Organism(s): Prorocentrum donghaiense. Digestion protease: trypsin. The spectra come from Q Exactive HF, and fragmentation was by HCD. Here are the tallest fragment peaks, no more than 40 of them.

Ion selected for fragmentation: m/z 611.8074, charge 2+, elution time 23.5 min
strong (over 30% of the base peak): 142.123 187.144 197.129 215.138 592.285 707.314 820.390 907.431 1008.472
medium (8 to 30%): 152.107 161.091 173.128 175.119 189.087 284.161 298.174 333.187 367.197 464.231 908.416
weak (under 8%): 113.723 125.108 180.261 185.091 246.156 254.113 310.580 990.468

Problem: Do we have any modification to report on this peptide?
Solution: No, none to report.

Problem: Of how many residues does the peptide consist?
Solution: Residues: 11.

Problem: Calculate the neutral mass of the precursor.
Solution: 1221.600 Da = 2 × (m/z − 1.00728).

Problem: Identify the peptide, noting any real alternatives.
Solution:
1. LTTSIDQMSAR 99%

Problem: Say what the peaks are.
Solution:
int TS-CO	161.091
y1	175.119
a2	187.144
int TS	189.087
b2-H2O	197.129
b2	215.138
y2	246.156
b3-H2O	298.174
y3	333.187
y4	464.231
y5	592.285
y6	707.314
y7	820.390
y8	907.431
y9-H2O	990.468
y9	1008.472

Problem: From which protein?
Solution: Uncharacterized protein (PCOR1329_LOCUS50303, A0ABN9UR51, Prorocentrum cordatum), residues 450 to 460; the same sequence is also encoded elsewhere (other genes: 3).

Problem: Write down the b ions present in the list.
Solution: b2.

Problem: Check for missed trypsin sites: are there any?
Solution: None.

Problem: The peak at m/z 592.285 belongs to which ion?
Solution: The peak at m/z 592.285 is the ion y5, which here means the last 5 residues (QMSAR), charge 1+.